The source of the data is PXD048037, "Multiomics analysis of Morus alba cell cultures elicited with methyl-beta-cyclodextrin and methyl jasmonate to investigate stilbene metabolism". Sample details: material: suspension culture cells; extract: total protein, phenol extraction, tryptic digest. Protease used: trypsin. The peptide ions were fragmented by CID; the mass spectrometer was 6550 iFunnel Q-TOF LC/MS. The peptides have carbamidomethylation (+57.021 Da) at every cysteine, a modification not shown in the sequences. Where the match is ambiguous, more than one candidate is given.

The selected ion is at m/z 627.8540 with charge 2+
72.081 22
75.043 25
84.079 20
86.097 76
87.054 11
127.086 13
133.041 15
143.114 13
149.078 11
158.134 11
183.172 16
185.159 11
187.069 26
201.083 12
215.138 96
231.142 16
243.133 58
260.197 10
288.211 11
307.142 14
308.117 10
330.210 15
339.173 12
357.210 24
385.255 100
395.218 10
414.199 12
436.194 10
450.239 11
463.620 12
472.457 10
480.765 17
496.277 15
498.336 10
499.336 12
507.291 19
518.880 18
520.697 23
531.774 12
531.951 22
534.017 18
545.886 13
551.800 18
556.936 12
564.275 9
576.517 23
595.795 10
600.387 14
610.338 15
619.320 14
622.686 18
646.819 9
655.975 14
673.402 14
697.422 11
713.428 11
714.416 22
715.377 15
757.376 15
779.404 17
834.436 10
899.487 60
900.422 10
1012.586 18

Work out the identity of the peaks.
385.26 -> y3, 498.34 -> y4, 713.43 -> y6, 899.49 -> y8, 1012.59 -> y9, 243.13 -> b2, 757.38 -> b7, 215.14 -> a2, 414.20 -> internal-LGEN, 86.10 -> immonium L/I, 87.05 -> immonium N

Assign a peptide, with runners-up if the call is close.
EILGENTIPLR, probable, 95%

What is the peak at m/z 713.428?
That's y6 at m/z 713.428, in other words the last 6 residues (NTIPLR), charge 1+.

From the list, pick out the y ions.
y3, y4, y6, y8 and y9.

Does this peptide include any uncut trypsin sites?
None present.

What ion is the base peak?
m/z 385.255 is labelled y3, which refers to the last 3 residues (PLR), charge 1+.